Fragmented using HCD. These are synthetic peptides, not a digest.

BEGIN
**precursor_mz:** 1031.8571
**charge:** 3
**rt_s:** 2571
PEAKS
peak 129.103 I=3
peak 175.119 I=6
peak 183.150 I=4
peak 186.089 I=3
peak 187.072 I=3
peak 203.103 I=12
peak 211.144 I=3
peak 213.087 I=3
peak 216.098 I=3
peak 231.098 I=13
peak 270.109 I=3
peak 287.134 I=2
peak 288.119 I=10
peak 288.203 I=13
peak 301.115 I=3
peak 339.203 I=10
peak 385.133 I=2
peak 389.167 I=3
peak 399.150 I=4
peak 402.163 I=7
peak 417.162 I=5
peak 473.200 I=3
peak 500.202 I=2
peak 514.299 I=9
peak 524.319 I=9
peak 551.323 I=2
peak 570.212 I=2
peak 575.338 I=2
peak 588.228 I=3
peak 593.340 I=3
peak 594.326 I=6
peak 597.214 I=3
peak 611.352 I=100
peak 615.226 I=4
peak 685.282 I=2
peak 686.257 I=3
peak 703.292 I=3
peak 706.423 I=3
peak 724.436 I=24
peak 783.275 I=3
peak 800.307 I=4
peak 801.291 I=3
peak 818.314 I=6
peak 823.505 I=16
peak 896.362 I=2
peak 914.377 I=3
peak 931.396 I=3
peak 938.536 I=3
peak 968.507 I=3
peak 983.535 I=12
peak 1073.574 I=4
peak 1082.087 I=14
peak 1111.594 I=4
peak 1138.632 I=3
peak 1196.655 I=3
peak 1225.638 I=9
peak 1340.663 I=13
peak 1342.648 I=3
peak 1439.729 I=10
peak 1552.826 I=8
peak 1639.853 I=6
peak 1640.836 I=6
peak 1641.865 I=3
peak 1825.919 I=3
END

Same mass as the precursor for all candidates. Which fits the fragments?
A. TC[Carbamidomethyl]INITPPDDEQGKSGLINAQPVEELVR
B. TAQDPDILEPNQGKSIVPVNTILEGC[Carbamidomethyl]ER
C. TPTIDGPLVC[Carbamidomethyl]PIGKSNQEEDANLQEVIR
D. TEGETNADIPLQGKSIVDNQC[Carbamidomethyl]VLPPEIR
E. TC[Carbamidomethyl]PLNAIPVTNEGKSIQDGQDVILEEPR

Result: D, TEGETNADIPLQGKSIVDNQC[Carbamidomethyl]VLPPEIR.

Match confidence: 0.99
Interpreted peaks: 175.119 -> y1; 183.150 -> internal IP-28; 186.089 -> internal NA; 187.072 -> internal EG; 203.103 -> a2; 211.144 -> internal IP; 213.087 -> b2-18; 216.098 -> internal TN; 231.098 -> b2; 270.109 -> b3-18; 287.134 -> internal TNA; 288.119 -> b3; 288.203 -> y2; 301.115 -> internal NAD; 339.203 -> internal PLQ; 389.167 -> a4; 399.150 -> b4-18; 402.163 -> internal GETN; 417.162 -> b4; 500.202 -> b5-18; 514.299 -> y4; 524.319 -> internal PLQGK; 593.340 -> y5-18; 594.326 -> y5-17; 611.352 -> y5; 615.226 -> b6-17; 685.282 -> b7-18; 686.257 -> b7-17; 703.292 -> b7; 706.423 -> y6-18; 724.436 -> y6; 800.307 -> b8-18; 801.291 -> b8-17; 818.314 -> b8; 823.505 -> y7; 914.377 -> b9-17; 931.396 -> b9; 968.507 -> y17-17^2+; 983.535 -> y8; 1073.574 -> y19-17^2+; 1082.087 -> y19^2+; 1111.594 -> y9; 1138.632 -> y20^2+; 1225.638 -> y10; 1340.663 -> y11; 1439.729 -> y12; 1552.826 -> y13; 1639.853 -> y14